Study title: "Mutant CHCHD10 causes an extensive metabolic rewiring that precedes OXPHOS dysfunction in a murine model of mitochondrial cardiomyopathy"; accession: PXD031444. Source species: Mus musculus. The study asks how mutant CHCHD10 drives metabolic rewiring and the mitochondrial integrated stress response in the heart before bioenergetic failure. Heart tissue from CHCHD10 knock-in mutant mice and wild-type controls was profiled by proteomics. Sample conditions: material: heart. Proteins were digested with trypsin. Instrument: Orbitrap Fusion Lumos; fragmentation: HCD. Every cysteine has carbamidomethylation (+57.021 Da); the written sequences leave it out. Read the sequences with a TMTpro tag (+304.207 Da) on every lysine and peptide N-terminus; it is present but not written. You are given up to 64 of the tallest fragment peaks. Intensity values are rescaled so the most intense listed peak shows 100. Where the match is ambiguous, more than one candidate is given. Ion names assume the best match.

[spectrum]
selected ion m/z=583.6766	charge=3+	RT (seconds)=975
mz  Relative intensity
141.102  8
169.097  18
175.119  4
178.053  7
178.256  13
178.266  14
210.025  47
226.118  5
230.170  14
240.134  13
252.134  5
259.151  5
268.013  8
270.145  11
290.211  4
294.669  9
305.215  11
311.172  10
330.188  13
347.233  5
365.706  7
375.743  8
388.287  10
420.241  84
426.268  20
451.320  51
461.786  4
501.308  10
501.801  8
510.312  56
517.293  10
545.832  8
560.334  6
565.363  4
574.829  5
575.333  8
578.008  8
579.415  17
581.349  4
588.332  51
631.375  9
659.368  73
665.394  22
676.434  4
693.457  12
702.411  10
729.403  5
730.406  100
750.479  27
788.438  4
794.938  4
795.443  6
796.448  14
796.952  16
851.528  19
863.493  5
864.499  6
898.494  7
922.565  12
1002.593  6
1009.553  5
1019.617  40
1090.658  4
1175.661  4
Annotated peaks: 175.119 [y1], 240.134 [internal-PAA], 305.215 [tag ion], 420.241 [b1], 517.293 [b2], 545.832 [y9(2+)], 560.334 [a3], 578.008 [prec-17(3+)], 581.349 [y10(2+)], 588.332 [b3], 631.375 [a4], 659.368 [b4], 665.394 [y12(2+)], 788.438 [b5-18], 1090.658 [y9]
Candidates, best first: {"DPAAFAPILNFLR": 0.50, "DPAAAFPILNFLR": 0.25}
Precursor neutral mass: 1748.008 Da